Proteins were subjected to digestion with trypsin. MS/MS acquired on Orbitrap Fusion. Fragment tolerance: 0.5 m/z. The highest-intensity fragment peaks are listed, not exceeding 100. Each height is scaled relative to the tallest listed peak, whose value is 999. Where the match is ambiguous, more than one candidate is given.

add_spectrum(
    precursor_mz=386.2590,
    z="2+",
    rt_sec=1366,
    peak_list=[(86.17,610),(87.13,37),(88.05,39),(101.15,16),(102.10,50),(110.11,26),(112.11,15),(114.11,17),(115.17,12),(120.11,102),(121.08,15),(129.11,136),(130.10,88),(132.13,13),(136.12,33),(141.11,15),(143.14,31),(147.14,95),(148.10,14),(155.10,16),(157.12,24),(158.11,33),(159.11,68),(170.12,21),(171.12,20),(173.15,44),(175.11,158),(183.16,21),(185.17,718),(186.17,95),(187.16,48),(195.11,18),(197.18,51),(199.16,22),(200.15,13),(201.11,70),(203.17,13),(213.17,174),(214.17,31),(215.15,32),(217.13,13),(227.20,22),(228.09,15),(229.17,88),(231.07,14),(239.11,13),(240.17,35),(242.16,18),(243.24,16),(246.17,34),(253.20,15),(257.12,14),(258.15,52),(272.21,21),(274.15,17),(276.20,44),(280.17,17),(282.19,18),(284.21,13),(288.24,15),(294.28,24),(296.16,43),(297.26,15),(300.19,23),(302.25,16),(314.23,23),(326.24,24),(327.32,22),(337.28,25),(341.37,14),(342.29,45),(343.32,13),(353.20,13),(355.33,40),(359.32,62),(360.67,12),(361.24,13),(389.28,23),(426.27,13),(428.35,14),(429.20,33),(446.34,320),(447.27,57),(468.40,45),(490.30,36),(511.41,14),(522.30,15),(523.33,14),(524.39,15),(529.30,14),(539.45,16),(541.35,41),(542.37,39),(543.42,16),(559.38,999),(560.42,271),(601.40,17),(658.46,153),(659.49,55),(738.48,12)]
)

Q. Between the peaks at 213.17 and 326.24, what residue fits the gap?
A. The peaks are 113.07 apart, matching leucine or isoleucine (L/I) with residue mass 113.08.

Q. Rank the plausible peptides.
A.
* LVLSLAR, 0.99

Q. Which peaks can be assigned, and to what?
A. y5 (559.38) | a2 (185.17) | y4 (446.34) | y5 13C (560.42) | b2 (213.17) | y1 (175.11) | y6 (658.46) | y2-NH3 (229.17) | y3 (359.32) | y4 13C (447.27) | y6 13C (659.49) | y3-NH3 (342.29) | y5-H2O (541.35) | y2 (246.17) | y1-NH3 (158.11) | y1-H2O (157.12) | b3 (326.24)

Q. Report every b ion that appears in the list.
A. b2 and b3.

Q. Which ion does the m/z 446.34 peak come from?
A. m/z 446.34 represents y4, namely the last 4 residues (SLAR), charge 1+.